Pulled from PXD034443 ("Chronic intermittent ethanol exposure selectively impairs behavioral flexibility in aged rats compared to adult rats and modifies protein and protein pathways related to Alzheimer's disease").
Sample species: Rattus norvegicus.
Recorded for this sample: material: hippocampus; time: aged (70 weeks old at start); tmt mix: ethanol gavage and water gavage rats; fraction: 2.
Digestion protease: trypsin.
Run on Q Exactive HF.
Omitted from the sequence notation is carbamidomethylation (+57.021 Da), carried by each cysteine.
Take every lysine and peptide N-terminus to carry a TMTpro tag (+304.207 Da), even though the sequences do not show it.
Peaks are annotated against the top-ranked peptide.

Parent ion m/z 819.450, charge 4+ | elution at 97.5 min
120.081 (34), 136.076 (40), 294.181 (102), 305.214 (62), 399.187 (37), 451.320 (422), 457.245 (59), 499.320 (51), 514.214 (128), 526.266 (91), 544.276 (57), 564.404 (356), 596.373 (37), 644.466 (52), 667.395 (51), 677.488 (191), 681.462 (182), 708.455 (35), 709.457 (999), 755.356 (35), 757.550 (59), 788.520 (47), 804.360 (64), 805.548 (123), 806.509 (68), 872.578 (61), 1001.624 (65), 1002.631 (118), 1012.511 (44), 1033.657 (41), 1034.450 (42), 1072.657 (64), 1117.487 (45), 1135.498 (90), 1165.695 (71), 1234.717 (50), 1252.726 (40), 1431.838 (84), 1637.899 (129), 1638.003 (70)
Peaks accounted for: 451.320 y_1; 564.404 y_2; 677.488 y_3; 805.548 y_4; 1033.657 y_6; 1431.838 y_10; 499.320 b_2; 596.373 b_3; 709.457 b_4; 806.509 b_5; 1002.631 b_7; 1165.695 b_8; 1252.726 b_9; 788.520 y_4-NH3; 1234.717 b_9-H2O; 681.462 a_4; 1637.899 precursor++; 294.181 PPV internal; 399.187 PTAE internal; 457.245 PPVY internal; 514.214 PTAED internal; 544.276 PPVYS internal; 136.076 imm(Y); 305.214 tag ion
Rank 1: PPPLPPVYSMETETPTAEDIQLLK
Estimated confidence: confident
Competing matches: none
Modifications: only the fixed ones
Formula: C137[13C]14H242N28[15N]4O45S
Calculated mass: 3273.7704 Da
Bond coverage: 13 of 23
Protein: Serine/threonine-protein phosphatase 2A 56 kDa regulatory subunit (Ppp2r5d, A0A8I6A6K6)
Residues: 594-617
Species: Rattus norvegicus
Neutral mass: 3273.771 Da